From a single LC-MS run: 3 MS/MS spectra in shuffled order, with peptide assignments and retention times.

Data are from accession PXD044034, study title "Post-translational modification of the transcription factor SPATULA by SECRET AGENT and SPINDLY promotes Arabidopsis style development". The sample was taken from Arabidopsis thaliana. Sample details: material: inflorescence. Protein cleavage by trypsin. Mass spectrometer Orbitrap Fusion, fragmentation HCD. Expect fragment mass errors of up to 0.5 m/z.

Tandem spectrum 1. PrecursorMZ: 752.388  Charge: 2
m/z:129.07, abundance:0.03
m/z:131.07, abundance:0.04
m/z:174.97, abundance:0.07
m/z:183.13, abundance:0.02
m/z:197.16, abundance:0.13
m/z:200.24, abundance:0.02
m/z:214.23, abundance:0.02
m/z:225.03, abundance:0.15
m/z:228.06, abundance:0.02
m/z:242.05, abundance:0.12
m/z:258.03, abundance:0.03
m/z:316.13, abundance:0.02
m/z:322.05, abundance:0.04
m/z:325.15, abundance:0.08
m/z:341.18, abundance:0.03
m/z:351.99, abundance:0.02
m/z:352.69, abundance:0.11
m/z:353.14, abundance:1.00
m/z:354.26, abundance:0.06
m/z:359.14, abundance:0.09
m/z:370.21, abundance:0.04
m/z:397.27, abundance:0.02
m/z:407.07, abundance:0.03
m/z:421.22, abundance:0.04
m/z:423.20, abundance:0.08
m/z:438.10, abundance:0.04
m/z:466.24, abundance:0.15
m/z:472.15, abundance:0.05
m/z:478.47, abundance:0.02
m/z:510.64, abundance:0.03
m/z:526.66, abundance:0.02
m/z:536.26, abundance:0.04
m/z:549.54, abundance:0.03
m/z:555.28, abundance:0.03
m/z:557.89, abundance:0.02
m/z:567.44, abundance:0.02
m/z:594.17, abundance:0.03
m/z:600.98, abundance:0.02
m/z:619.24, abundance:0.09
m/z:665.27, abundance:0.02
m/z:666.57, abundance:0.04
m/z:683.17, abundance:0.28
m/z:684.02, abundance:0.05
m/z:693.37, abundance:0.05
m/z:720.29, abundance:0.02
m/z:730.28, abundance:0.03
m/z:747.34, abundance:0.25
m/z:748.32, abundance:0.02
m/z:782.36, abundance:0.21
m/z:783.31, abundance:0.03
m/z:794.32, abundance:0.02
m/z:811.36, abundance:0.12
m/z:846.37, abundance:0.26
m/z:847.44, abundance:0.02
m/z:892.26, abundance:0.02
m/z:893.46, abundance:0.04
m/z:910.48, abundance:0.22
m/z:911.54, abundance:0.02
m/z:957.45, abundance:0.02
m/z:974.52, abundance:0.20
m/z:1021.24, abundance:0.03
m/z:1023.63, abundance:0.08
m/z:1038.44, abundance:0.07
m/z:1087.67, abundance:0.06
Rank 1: [Gln->pyro-Glu]-QLQLQVQM[Oxidation]LTM[Oxidation]R
Reliability: confident
Could also be: -
Marked peaks:
m/z:129.07, abundance:0.03, ion:unknown
m/z:131.07, abundance:0.04, ion:unknown
m/z:174.97, abundance:0.07, ion:y1
m/z:183.13, abundance:0.02, ion:unknown
m/z:197.16, abundance:0.13, ion:a2
m/z:200.24, abundance:0.02, ion:unknown
m/z:214.23, abundance:0.02, ion:unknown
m/z:225.03, abundance:0.15, ion:b2
m/z:228.06, abundance:0.02, ion:unknown
m/z:242.05, abundance:0.12, ion:unknown
m/z:258.03, abundance:0.03, ion:unknown
m/z:316.13, abundance:0.02, ion:unknown
m/z:322.05, abundance:0.04, ion:y2
m/z:325.15, abundance:0.08, ion:a3
m/z:341.18, abundance:0.03, ion:unknown
m/z:351.99, abundance:0.02, ion:unknown
m/z:352.69, abundance:0.11, ion:unknown
m/z:353.14, abundance:1.00, ion:b3
m/z:354.26, abundance:0.06, ion:b3 isotope
m/z:359.14, abundance:0.09, ion:unknown
m/z:370.21, abundance:0.04, ion:unknown
m/z:397.27, abundance:0.02, ion:unknown
m/z:407.07, abundance:0.03, ion:unknown
m/z:421.22, abundance:0.04, ion:unknown
m/z:423.20, abundance:0.08, ion:y3
m/z:438.10, abundance:0.04, ion:unknown
m/z:466.24, abundance:0.15, ion:b4
m/z:472.15, abundance:0.05, ion:unknown
m/z:478.47, abundance:0.02, ion:unknown
m/z:510.64, abundance:0.03, ion:unknown
m/z:526.66, abundance:0.02, ion:unknown
m/z:536.26, abundance:0.04, ion:y4
m/z:549.54, abundance:0.03, ion:unknown
m/z:555.28, abundance:0.03, ion:unknown
m/z:557.89, abundance:0.02, ion:unknown
m/z:567.44, abundance:0.02, ion:unknown
m/z:594.17, abundance:0.03, ion:b5
m/z:600.98, abundance:0.02, ion:unknown
m/z:619.24, abundance:0.09, ion:unknown
m/z:665.27, abundance:0.02, ion:unknown
m/z:666.57, abundance:0.04, ion:unknown
m/z:683.17, abundance:0.28, ion:y5
m/z:684.02, abundance:0.05, ion:y5 isotope
m/z:693.37, abundance:0.05, ion:b6
m/z:720.29, abundance:0.02, ion:unknown
m/z:730.28, abundance:0.03, ion:unknown
m/z:747.34, abundance:0.25, ion:unknown
m/z:748.32, abundance:0.02, ion:unknown
m/z:782.36, abundance:0.21, ion:unknown
m/z:783.31, abundance:0.03, ion:unknown
m/z:794.32, abundance:0.02, ion:y6-NH3
m/z:811.36, abundance:0.12, ion:y6
m/z:846.37, abundance:0.26, ion:unknown
m/z:847.44, abundance:0.02, ion:unknown
m/z:892.26, abundance:0.02, ion:unknown
m/z:893.46, abundance:0.04, ion:y7-NH3
m/z:910.48, abundance:0.22, ion:y7
m/z:911.54, abundance:0.02, ion:y7 isotope
m/z:957.45, abundance:0.02, ion:unknown
m/z:974.52, abundance:0.20, ion:unknown
m/z:1021.24, abundance:0.03, ion:unknown
m/z:1023.63, abundance:0.08, ion:unknown
m/z:1038.44, abundance:0.07, ion:y8
m/z:1087.67, abundance:0.06, ion:unknown
Recorded at 68.9 min

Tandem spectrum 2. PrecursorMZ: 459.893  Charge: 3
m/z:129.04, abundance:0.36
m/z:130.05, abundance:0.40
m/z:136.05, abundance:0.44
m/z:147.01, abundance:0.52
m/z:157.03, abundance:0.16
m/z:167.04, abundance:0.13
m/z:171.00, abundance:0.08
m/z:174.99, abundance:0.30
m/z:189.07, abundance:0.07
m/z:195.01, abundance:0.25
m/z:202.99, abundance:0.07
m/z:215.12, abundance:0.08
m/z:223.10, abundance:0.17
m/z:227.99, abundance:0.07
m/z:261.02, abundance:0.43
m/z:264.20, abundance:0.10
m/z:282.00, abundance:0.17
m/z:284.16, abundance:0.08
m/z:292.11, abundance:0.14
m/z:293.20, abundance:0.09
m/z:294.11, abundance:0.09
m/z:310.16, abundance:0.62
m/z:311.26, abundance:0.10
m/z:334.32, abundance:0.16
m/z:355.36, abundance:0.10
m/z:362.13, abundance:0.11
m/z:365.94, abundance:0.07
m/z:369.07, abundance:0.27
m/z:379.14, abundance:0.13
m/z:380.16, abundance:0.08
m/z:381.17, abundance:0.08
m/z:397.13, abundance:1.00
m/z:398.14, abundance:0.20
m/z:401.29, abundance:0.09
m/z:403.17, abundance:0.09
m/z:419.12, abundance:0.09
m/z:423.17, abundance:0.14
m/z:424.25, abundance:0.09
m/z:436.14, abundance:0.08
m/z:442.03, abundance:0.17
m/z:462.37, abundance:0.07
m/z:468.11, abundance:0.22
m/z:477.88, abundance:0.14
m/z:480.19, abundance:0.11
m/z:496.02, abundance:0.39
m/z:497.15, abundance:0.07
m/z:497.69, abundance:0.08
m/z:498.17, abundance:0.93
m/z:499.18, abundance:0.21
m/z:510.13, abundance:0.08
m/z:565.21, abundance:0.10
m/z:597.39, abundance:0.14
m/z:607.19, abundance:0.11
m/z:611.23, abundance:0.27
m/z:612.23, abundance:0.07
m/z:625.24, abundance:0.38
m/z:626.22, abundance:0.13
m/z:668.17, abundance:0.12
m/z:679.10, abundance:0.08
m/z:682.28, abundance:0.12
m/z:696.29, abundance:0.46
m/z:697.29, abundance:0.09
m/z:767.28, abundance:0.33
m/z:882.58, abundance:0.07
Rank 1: DSGHVEAAITSYK
Reliability: confident
Could also be: -
Marked peaks:
m/z:129.04, abundance:0.36, ion:y1-H2O
m/z:130.05, abundance:0.40, ion:y1-NH3
m/z:136.05, abundance:0.44, ion:Y immonium
m/z:147.01, abundance:0.52, ion:y1
m/z:157.03, abundance:0.16, ion:unknown
m/z:167.04, abundance:0.13, ion:unknown
m/z:171.00, abundance:0.08, ion:unknown
m/z:174.99, abundance:0.30, ion:a2
m/z:189.07, abundance:0.07, ion:unknown
m/z:195.01, abundance:0.25, ion:unknown
m/z:202.99, abundance:0.07, ion:b2
m/z:215.12, abundance:0.08, ion:unknown
m/z:223.10, abundance:0.17, ion:unknown
m/z:227.99, abundance:0.07, ion:unknown
m/z:261.02, abundance:0.43, ion:unknown
m/z:264.20, abundance:0.10, ion:unknown
m/z:282.00, abundance:0.17, ion:unknown
m/z:284.16, abundance:0.08, ion:unknown
m/z:292.11, abundance:0.14, ion:y2-H2O
m/z:293.20, abundance:0.09, ion:unknown
m/z:294.11, abundance:0.09, ion:unknown
m/z:310.16, abundance:0.62, ion:y2
m/z:311.26, abundance:0.10, ion:unknown
m/z:334.32, abundance:0.16, ion:unknown
m/z:355.36, abundance:0.10, ion:unknown
m/z:362.13, abundance:0.11, ion:unknown
m/z:365.94, abundance:0.07, ion:unknown
m/z:369.07, abundance:0.27, ion:a4
m/z:379.14, abundance:0.13, ion:y3-H2O or b4-H2O
m/z:380.16, abundance:0.08, ion:unknown
m/z:381.17, abundance:0.08, ion:unknown
m/z:397.13, abundance:1.00, ion:y3 or b4
m/z:398.14, abundance:0.20, ion:unknown
m/z:401.29, abundance:0.09, ion:unknown
m/z:403.17, abundance:0.09, ion:unknown
m/z:419.12, abundance:0.09, ion:unknown
m/z:423.17, abundance:0.14, ion:unknown
m/z:424.25, abundance:0.09, ion:unknown
m/z:436.14, abundance:0.08, ion:unknown
m/z:442.03, abundance:0.17, ion:unknown
m/z:462.37, abundance:0.07, ion:unknown
m/z:468.11, abundance:0.22, ion:unknown
m/z:477.88, abundance:0.14, ion:unknown
m/z:480.19, abundance:0.11, ion:y4-H2O
m/z:496.02, abundance:0.39, ion:b5
m/z:497.15, abundance:0.07, ion:b5 isotope
m/z:497.69, abundance:0.08, ion:unknown
m/z:498.17, abundance:0.93, ion:y4
m/z:499.18, abundance:0.21, ion:y4 isotope
m/z:510.13, abundance:0.08, ion:unknown
m/z:565.21, abundance:0.10, ion:unknown
m/z:597.39, abundance:0.14, ion:unknown
m/z:607.19, abundance:0.11, ion:b6-H2O or b12-H2O++
m/z:611.23, abundance:0.27, ion:y5
m/z:612.23, abundance:0.07, ion:y5 isotope
m/z:625.24, abundance:0.38, ion:b6
m/z:626.22, abundance:0.13, ion:b6 isotope
m/z:668.17, abundance:0.12, ion:unknown
m/z:679.10, abundance:0.08, ion:unknown
m/z:682.28, abundance:0.12, ion:y6
m/z:696.29, abundance:0.46, ion:b7
m/z:697.29, abundance:0.09, ion:b7 isotope
m/z:767.28, abundance:0.33, ion:b8
m/z:882.58, abundance:0.07, ion:y8
Recorded at 43.5 min

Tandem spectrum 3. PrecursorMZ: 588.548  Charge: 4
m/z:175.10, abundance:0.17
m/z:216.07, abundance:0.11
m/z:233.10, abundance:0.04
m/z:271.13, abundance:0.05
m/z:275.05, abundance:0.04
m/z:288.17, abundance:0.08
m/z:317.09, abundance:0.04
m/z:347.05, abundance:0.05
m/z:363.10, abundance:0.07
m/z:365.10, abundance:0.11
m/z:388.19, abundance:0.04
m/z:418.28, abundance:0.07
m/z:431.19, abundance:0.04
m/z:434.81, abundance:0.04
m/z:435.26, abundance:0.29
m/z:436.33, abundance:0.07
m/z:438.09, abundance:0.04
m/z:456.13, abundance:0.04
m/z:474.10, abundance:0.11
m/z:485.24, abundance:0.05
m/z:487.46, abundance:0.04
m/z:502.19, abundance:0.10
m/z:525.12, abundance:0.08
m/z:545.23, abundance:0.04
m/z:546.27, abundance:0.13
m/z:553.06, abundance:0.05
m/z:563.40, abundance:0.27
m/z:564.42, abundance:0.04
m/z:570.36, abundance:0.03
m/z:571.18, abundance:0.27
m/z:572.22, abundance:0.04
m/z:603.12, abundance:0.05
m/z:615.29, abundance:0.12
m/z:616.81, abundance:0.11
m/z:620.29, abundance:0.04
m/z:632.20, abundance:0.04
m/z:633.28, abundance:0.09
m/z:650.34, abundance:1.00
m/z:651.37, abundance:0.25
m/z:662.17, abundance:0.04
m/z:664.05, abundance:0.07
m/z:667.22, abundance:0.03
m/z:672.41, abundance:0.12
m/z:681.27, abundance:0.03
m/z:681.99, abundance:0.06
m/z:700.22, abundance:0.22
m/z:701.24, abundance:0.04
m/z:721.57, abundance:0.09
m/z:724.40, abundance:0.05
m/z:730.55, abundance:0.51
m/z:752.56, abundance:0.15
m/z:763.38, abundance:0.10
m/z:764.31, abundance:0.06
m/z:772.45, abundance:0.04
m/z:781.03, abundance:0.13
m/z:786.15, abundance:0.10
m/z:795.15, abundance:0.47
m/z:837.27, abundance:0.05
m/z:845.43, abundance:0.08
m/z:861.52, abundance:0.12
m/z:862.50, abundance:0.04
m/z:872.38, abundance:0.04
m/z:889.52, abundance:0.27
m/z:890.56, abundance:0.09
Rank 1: INHHLHHPPSSSDEISQFLR
Reliability: confident
Could also be: -
Marked peaks:
m/z:175.10, abundance:0.17, ion:y1
m/z:216.07, abundance:0.11, ion:unknown
m/z:233.10, abundance:0.04, ion:unknown
m/z:271.13, abundance:0.05, ion:y2-NH3
m/z:275.05, abundance:0.04, ion:unknown
m/z:288.17, abundance:0.08, ion:y2
m/z:317.09, abundance:0.04, ion:unknown
m/z:347.05, abundance:0.05, ion:unknown
m/z:363.10, abundance:0.07, ion:unknown
m/z:365.10, abundance:0.11, ion:b3
m/z:388.19, abundance:0.04, ion:unknown
m/z:418.28, abundance:0.07, ion:unknown
m/z:431.19, abundance:0.04, ion:unknown
m/z:434.81, abundance:0.04, ion:unknown
m/z:435.26, abundance:0.29, ion:y3
m/z:436.33, abundance:0.07, ion:y3 isotope
m/z:438.09, abundance:0.04, ion:unknown
m/z:456.13, abundance:0.04, ion:unknown
m/z:474.10, abundance:0.11, ion:unknown
m/z:485.24, abundance:0.05, ion:b4-NH3
m/z:487.46, abundance:0.04, ion:unknown
m/z:502.19, abundance:0.10, ion:b4
m/z:525.12, abundance:0.08, ion:unknown
m/z:545.23, abundance:0.04, ion:unknown
m/z:546.27, abundance:0.13, ion:y4-NH3
m/z:553.06, abundance:0.05, ion:unknown
m/z:563.40, abundance:0.27, ion:y4
m/z:564.42, abundance:0.04, ion:y4 isotope
m/z:570.36, abundance:0.03, ion:unknown
m/z:571.18, abundance:0.27, ion:unknown
m/z:572.22, abundance:0.04, ion:unknown
m/z:603.12, abundance:0.05, ion:unknown
m/z:615.29, abundance:0.12, ion:b5
m/z:616.81, abundance:0.11, ion:unknown
m/z:620.29, abundance:0.04, ion:unknown
m/z:632.20, abundance:0.04, ion:unknown
m/z:633.28, abundance:0.09, ion:y5-NH3
m/z:650.34, abundance:1.00, ion:y5
m/z:651.37, abundance:0.25, ion:y5 isotope
m/z:662.17, abundance:0.04, ion:unknown
m/z:664.05, abundance:0.07, ion:unknown
m/z:667.22, abundance:0.03, ion:unknown
m/z:672.41, abundance:0.12, ion:unknown
m/z:681.27, abundance:0.03, ion:unknown
m/z:681.99, abundance:0.06, ion:unknown
m/z:700.22, abundance:0.22, ion:unknown
m/z:701.24, abundance:0.04, ion:unknown
m/z:721.57, abundance:0.09, ion:b13-H2O++
m/z:724.40, abundance:0.05, ion:a6
m/z:730.55, abundance:0.51, ion:b13++
m/z:752.56, abundance:0.15, ion:unknown
m/z:763.38, abundance:0.10, ion:y6
m/z:764.31, abundance:0.06, ion:y6 isotope
m/z:772.45, abundance:0.04, ion:unknown
m/z:781.03, abundance:0.13, ion:unknown
m/z:786.15, abundance:0.10, ion:unknown
m/z:795.15, abundance:0.47, ion:b14++
m/z:837.27, abundance:0.05, ion:unknown
m/z:845.43, abundance:0.08, ion:unknown
m/z:861.52, abundance:0.12, ion:unknown
m/z:862.50, abundance:0.04, ion:unknown
m/z:872.38, abundance:0.04, ion:b7-NH3
m/z:889.52, abundance:0.27, ion:b7
m/z:890.56, abundance:0.09, ion:b7 isotope
Recorded at 61.2 min